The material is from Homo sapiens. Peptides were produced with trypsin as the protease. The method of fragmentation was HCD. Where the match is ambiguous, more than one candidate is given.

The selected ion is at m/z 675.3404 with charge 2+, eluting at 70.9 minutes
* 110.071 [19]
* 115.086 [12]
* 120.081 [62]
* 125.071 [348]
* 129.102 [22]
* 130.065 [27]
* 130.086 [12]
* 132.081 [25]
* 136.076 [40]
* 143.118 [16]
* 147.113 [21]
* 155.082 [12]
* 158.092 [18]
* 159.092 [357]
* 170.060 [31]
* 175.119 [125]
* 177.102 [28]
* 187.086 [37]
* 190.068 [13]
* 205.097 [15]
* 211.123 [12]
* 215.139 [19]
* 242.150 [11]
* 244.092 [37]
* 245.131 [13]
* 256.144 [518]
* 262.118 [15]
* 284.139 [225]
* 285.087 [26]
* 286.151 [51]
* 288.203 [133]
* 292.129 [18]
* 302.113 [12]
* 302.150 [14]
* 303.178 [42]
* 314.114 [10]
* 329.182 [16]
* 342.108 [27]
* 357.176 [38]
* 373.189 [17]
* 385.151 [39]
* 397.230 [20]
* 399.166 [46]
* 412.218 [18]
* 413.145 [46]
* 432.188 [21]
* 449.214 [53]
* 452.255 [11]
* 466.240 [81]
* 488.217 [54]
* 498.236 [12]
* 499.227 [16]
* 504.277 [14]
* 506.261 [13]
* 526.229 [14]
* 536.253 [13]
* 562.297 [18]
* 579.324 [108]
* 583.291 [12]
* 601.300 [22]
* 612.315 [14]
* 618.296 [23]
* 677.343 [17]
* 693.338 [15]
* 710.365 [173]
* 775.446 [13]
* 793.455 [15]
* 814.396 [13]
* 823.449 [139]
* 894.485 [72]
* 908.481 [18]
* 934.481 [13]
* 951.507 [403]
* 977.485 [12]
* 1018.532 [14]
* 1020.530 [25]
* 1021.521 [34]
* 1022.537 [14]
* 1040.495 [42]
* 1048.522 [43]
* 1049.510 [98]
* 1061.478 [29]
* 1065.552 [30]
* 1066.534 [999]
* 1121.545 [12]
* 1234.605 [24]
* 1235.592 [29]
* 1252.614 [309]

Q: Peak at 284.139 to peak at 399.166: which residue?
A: The peaks are 115.027 apart, matching asparagine (N) with deamidation with residue mass 115.027.

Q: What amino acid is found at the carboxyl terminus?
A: It is arginine (R).

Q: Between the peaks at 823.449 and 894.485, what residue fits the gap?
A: Observed 71.036, residue mass 71.037, matched to alanine (A).

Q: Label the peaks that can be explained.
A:
y1	175.119
y2	303.178
y3	466.240
y4	579.324
y5	710.365
y6	823.449
y7	894.485
y8	951.507
y9	1066.534
y10	1252.614
b2	284.139
b3	399.166
y1-17	158.092
y2-17	286.151
y3-17	449.214
y4-17	562.297
y5-17	693.338
y8-17	934.481
y9-17	1049.510
y10-17	1235.592
y10-17^2	618.296
a2	256.144
internal GAL	242.150
internal N[Deamidated]GA	244.092
internal LM	245.131
internal YQ	292.129
internal WN[Deamidated]	302.113
internal N[Deamidated]GAL	357.176
internal GALM	373.189
internal MLYQ	536.253
immonium Y	136.076
immonium W	159.092

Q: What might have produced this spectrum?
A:
1. PWN[Deamidated]GALMLYQR - 99%

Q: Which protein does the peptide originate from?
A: Receptor expression-enhancing protein 6 (REEP6, Q96HR9), residues 128 to 138.